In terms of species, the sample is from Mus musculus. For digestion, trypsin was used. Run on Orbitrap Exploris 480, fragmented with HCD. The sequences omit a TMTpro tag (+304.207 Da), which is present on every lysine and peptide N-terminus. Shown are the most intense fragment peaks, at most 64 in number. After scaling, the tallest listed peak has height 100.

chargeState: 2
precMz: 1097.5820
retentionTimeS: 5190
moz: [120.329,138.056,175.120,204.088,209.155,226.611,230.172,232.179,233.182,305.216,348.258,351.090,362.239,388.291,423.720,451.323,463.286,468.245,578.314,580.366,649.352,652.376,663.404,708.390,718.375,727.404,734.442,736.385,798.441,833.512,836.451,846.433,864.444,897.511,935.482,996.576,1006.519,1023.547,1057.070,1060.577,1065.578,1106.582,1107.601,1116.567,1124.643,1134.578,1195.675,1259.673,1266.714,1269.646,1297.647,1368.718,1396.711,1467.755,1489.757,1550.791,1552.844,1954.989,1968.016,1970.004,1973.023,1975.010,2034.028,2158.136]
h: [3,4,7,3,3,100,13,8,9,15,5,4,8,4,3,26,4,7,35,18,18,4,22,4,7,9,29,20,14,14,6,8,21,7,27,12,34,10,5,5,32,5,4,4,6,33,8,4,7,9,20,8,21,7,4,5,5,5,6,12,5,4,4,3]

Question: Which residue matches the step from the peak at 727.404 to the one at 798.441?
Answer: The two peaks differ by 71.037; this matches alanine (A), residue mass 71.037.

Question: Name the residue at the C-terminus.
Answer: K (lysine).

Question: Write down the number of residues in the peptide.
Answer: The peptide has 15 residues.

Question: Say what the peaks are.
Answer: {"y1": 451.323, "y2": 580.366, "y3": 727.404, "y4": 798.441, "y5": 897.511, "y6": 1060.577, "y8": 1259.673, "b1": 362.239, "b2": 463.286, "b3": 578.314, "b4": 649.352, "b5": 736.385, "b6": 864.444, "b7": 935.482, "b8": 1006.519, "b9": 1134.578, "b10": 1297.647, "b11": 1396.711, "b12": 1467.755, "y3-CH4SO": 663.404, "y4-CH4SO": 734.442, "y5-CH4SO": 833.512, "y6-CH4SO": 996.576, "y8-CH4SO": 1195.675, "y9-CH4SO": 1266.714, "y12-CH4SO": 1552.844, "b5-H2O": 718.375, "b6-H2O": 846.433, "b9-H2O": 1116.567, "b13-CH4SO": 1550.791, "a5": 708.390, "a6": 836.451, "a9": 1106.582, "a10": 1269.646, "a11": 1368.718, "prec-CH4SO 2+": 1065.578, "tag ion": 305.216}

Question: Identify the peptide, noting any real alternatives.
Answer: GTDASQAAQYVAM(+15.99)EK (confident)